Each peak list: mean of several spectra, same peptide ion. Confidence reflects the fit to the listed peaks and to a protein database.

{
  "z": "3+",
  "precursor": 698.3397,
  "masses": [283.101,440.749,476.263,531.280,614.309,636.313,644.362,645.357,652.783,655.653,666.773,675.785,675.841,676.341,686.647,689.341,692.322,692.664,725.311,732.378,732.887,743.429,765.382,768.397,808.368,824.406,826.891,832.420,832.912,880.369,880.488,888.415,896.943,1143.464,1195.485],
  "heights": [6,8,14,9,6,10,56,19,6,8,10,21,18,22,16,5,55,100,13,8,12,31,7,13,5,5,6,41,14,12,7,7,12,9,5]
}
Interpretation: EGNEEALHFDAHVLEVQR
Confidence: firm
Other candidates: -
Calculated monoisotopic mass: 2091.9974 Da | Intensity explained: 86%
Peak labels: 692.664 is precursor-NH3+++, 644.362 is y5, 692.322 is precursor-H2O+++, 832.420 is y14++, 743.429 is y6, 676.341 is y11++ 13C, 675.785 is b12++, 645.357 is y5 13C, 675.841 is y11++, 832.912 is y14++ 13C, 476.263 is y8++, 725.311 is b13++, 880.369 is b8, 732.887 is y12++ 13C, 896.943 is y15++, 666.773 is b12-H2O++, 636.313 is y16+++, 531.280 is y4, 440.749 is y7++, 732.378 is y12++, 880.488 is y7, 888.415 is y15-NH3++, 283.101 is b3-H2O, 1195.485 is b11-H2O

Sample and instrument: Origin (species): Zea mays. Fragmentation type: CID.